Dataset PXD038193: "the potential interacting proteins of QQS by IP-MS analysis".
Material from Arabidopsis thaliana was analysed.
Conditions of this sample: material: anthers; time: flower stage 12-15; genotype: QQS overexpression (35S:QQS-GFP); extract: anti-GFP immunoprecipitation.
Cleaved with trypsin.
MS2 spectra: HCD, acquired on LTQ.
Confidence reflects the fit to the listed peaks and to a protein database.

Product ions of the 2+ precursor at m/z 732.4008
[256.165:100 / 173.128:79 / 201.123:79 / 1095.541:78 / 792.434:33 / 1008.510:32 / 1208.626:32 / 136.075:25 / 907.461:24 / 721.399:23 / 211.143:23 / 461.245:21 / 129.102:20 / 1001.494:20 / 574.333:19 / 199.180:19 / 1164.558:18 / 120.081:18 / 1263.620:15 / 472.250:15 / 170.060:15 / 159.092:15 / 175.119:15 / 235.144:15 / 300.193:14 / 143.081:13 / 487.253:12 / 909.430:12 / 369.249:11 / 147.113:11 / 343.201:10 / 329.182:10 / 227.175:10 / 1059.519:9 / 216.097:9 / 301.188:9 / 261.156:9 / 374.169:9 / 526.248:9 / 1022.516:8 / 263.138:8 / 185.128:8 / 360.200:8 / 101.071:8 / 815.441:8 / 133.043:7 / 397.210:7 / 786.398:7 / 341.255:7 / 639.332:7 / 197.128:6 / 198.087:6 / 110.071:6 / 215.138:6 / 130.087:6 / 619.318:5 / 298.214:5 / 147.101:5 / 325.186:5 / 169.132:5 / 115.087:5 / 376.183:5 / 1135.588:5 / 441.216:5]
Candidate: AAILSTDAFLTNAR
Posterior probability: 0.90
Chemical formula: C64H106N18O21
Theoretical neutral mass: 1462.7780 Da
Error: +6.2 ppm
Intensity explained: 49%
Bond coverage: 11 of 13
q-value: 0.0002
Observed mass: 1462.787 Da
Explained peaks: 115.09 [a2], 120.08 [Imm-F], 143.08 [b2], 175.12 [y1], 185.13 [internal AI], 197.13 [internal LT-H2O], 198.09 [internal TN-H2O], 199.18 [internal IL-CO], 215.14 [internal LT], 216.10 [internal TN], 227.18 [internal IL], 256.17 [b3], 298.21 [internal AIL], 329.18 [internal LTN], 341.26 [a4], 360.20 [y3], 369.25 [b4], 461.25 [y4], 574.33 [y5], 721.40 [y6], 792.43 [y7], 907.46 [y8], 1008.51 [y9], 1095.54 [y10], 1208.63 [y11]
Probably co-isolated: TVVYSQFLESYK, charge 2, m/z 732.37; its peaks: 147.11 [y1], 201.12 [b2], 300.19 [b3], 397.21 [y3], 526.25 [y4], 639.33 [y5], 786.40 [y6], 1001.49 [y8], 1164.56 [y9], 1263.62 [y10]